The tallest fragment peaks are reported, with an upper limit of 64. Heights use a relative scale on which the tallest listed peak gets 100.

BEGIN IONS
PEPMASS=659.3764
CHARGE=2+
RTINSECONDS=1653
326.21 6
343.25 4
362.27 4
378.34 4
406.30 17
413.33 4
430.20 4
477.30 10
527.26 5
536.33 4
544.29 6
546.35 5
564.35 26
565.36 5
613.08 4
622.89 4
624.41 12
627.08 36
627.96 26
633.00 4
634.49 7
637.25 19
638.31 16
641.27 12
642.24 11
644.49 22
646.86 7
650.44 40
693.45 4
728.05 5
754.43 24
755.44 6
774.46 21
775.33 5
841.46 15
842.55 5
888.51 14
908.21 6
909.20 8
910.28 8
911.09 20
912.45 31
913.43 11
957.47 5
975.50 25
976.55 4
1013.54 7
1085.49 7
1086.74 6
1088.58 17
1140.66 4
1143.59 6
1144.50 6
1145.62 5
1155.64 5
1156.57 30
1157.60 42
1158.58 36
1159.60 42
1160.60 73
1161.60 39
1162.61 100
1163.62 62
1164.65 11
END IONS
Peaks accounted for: y3 +PAR at 343.25; y4 +S at 430.20; y5 +N at 544.29; y7 +PI at 754.43; y8 +S at 841.46; y9 +A at 912.45; b1 +[+304.2071]-T at 406.30; b2 +A at 477.30; b3 +S at 564.35; b5 +PI at 774.46; b6 +N at 888.51; b7 +S at 975.50; b9 +PA at 1143.59; y3-NH3 at 326.21; y5-NH3 at 527.26; b3-H2O at 546.35; b7-H2O at 957.47; a1 at 378.34; a3 at 536.33; precursor-H2O++ at 650.44; b3 isotope at 565.36; y7 isotope at 755.44; b5 isotope at 775.33; y8 isotope at 842.55; y9 isotope at 913.43; b7 isotope at 976.55
Peptide call: [+304.2071]-TASPINSPAR 99%
Modifications: a TMTpro tag on the N-terminus; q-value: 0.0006; Source protein: Fibronectin type III and SPRY domain-containing protein 1 (FSD1, Q9BTV5); Protein positions: 311-320; Precursor neutral mass: 1316.738 Da

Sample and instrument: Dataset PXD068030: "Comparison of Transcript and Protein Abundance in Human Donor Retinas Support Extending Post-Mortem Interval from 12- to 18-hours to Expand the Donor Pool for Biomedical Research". This sample is of Homo sapiens origin. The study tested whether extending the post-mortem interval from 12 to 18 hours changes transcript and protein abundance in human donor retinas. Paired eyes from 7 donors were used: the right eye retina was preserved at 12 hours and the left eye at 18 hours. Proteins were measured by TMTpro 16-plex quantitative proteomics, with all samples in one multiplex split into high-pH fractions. The sample: material: retina (macular punch inferior to fovea); mixed in multiplex: post-mortem interval 12 h and 18 h, 7 donors; fraction: high pH fraction 21% acetonitrile. Enzyme used for proteolysis: trypsin. Acquired on Orbitrap Eclipse with CID. Low-resolution MS/MS; allow 0.5 m/z on fragment masses.